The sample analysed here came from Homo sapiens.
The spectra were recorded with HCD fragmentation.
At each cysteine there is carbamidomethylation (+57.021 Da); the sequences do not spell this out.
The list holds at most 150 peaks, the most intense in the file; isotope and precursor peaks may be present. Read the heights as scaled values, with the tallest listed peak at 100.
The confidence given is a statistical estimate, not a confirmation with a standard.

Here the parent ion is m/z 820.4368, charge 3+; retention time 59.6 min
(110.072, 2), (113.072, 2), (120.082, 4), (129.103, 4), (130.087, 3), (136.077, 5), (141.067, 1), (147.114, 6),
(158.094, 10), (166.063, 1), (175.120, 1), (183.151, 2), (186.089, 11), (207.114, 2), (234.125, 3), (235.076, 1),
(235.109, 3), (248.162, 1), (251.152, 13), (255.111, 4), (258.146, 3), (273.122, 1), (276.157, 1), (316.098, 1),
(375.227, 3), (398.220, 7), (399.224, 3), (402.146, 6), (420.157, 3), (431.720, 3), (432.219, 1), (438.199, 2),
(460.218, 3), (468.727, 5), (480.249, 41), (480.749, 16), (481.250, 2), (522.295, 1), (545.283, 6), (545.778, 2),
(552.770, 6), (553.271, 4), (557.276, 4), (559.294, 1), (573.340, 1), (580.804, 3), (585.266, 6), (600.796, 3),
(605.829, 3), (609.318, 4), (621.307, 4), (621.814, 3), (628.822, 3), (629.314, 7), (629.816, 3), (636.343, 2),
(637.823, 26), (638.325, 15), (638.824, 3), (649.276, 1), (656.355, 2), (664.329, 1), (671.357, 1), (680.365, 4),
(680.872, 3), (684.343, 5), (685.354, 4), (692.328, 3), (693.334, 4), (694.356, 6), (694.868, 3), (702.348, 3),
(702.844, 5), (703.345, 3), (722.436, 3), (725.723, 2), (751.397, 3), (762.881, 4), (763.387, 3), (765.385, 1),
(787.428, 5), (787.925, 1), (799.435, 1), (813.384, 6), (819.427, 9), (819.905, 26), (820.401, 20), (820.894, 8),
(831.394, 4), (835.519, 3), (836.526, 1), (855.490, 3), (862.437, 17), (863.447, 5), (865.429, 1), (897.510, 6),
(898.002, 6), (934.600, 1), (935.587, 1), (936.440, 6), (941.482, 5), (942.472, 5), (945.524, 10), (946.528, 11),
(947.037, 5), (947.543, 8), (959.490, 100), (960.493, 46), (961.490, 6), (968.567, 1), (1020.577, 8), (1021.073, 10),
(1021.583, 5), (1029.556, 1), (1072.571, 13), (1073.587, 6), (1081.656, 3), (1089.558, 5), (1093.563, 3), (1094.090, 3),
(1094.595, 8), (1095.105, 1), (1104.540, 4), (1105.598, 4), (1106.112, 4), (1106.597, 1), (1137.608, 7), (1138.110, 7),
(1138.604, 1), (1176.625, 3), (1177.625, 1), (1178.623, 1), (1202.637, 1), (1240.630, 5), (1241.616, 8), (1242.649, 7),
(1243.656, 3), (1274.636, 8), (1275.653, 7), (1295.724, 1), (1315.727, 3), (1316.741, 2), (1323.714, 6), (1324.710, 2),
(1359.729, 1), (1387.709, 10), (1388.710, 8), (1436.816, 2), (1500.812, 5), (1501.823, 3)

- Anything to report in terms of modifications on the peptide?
  Yes. Reportable: oxidation on M4.

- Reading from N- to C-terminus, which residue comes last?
  That is lysine (K).

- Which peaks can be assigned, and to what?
  147.114 (y1) | 276.157 (y2) | 375.227 (y3) | 522.295 (y4) | 636.343 (y5) | 765.385 (y6) | 862.437 (y7) | 431.720 (y7 2+) | 959.490 (y8) | 480.249 (y8 2+) | 1072.571 (y9) | 897.510 (y16 2+) | 1020.577 (y18 2+) | 1094.090 (y19 2+) | 1137.608 (y20 2+) | 186.089 (b2) | 273.122 (b3) | 420.157 (b4) | 936.440 (b8) | 468.727 (b8 2+) | 1104.540 (b10) | 552.770 (b10 2+) | 609.318 (b11 2+) | 1274.636 (b12) | 637.823 (b12 2+) | 1387.709 (b13) | 1500.812 (b14) | 799.435 (b15 2+) | 129.103 (y1-H2O) | 130.087 (y1-NH3) | 258.146 (y2-H2O) | 941.482 (y8-H2O) | 942.472 (y8-NH3) | 255.111 (b3-H2O) | 402.146 (b4-H2O) | 649.276 (b6-NH3) | 600.796 (b11-NH3 2+) | 628.822 (b12-H2O 2+) | 629.314 (b12-NH3 2+) | 1436.816 (b14-CH4SO) | 158.094 (a2) | 1359.729 (a13) | 235.076 (internal SM[Oxidation]) | 438.199 (internal PPEN) | 585.266 (internal PPENF) | 684.343 (internal PPENFV) | 120.082 (imm. F) | 432.219 (y7 2+ isotope) | 480.749 (y8 2+ isotope) | 481.250 (y8 2+ 2nd isotope) | 553.271 (b10 2+ isotope) | 629.816 (b12-NH3 2+ isotope) | 638.325 (b12 2+ isotope) | 638.824 (b12 2+ 2nd isotope) | 863.447 (y7 isotope) | 960.493 (y8 isotope) | 961.490 (y8 2nd isotope) | 1021.073 (y18 2+ isotope) | 1021.583 (y18 2+ 2nd isotope) | 1138.110 (y20 2+ isotope) | 1138.604 (y20 2+ 2nd isotope) | 1388.710 (b13 isotope) | 1501.823 (b14 isotope)

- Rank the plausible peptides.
  NASM[Oxidation]FVNRPALGILPPENFVEK (99%)